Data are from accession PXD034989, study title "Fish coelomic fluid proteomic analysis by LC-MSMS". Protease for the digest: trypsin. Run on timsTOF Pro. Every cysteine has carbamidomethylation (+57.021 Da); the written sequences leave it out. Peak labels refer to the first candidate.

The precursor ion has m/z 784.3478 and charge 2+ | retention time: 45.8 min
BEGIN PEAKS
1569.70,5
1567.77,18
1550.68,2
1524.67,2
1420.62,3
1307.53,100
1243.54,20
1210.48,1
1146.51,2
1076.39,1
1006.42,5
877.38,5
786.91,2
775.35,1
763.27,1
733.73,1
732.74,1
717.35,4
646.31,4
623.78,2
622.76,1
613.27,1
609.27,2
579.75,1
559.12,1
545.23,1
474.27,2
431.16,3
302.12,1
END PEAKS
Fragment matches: 302.12: int. PGM[+15.9949]; 431.16: int. PGM[+15.9949]E; 474.27: y4; 646.31: y6; 717.35: y7; 877.38: y8; 1006.42: y9; 1210.48: y11; 1243.54: y12-CH4SO; 1307.53: y12; 1420.62: y13
Putative peptide: FLPGM[+15.9949]ECAGDLEGR
Confidence in the match: 99%
Modified residues: oxidation on M5
Error: +0.2 ppm
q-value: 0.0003